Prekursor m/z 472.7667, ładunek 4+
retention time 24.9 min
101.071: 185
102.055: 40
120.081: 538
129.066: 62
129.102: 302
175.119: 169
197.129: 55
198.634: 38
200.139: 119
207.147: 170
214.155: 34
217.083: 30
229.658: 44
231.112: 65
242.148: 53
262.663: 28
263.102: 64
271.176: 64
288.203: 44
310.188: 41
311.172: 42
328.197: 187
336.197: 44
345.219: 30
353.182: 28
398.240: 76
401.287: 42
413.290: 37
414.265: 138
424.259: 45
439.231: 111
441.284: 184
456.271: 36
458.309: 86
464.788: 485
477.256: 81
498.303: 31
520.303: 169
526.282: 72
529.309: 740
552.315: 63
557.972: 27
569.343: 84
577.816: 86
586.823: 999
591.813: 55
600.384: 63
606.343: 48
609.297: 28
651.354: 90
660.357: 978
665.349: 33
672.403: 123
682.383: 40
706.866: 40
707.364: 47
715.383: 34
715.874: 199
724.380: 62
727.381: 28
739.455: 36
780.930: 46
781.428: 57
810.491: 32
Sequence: AKQIQFDETARQALLR
Match confidence: 0.99
PTMs: none
Formula: C82H138N26O25
Theoretical neutral mass: 1887.0326 Da
Error: +2.7 ppm
Explained intensity: 78%
Bond coverage: 13 of 15
Species: Akkermansia muciniphila
Identified fragments:
586.823  y10(2+)
660.357  y11(2+)
529.309  y9(2+)
120.081  imm(F)
464.788  y8(2+)
715.874  y12-NH3(2+)
328.197  b3
101.071  imm(Q)
441.284  b4
175.119  y1
520.303  y9-H2O(2+)
414.265  y7(2+)
200.139  b2
651.354  y11-H2O(2+)
577.816  y10-H2O(2+)
569.343  b5
271.176  y2-NH3
263.102  int. FD
552.315  b5-NH3
600.384  y5
724.380  y12(2+)
781.428  y13(2+) 13C
242.148  int. QI
606.343  y15(3+)
780.930  y13(2+)
424.259  b4-NH3
288.203  y2
401.287  y3
311.172  b3-NH3
102.055  imm(E)
413.290  a4
456.271  y8-NH3(2+)
739.455  y6-NH3
715.383  y12-H2O(2+)
214.155  int. QI-CO
810.491  y7-NH3
498.303  int. KQIQ

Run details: The biological source of the sample is Akkermansia muciniphila ATCC BAA-835. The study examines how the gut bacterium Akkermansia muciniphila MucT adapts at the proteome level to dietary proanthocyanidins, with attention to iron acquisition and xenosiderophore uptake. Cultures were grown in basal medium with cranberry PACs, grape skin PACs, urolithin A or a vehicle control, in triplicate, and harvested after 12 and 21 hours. Sample details: strain: MucT (ATCC BAA-835); material: cells; medium: basal medium; treatment: vehicle control; time: 12 h. Protease used: trypsin. Which instrument and fragmentation? Orbitrap Exploris 480 and HCD.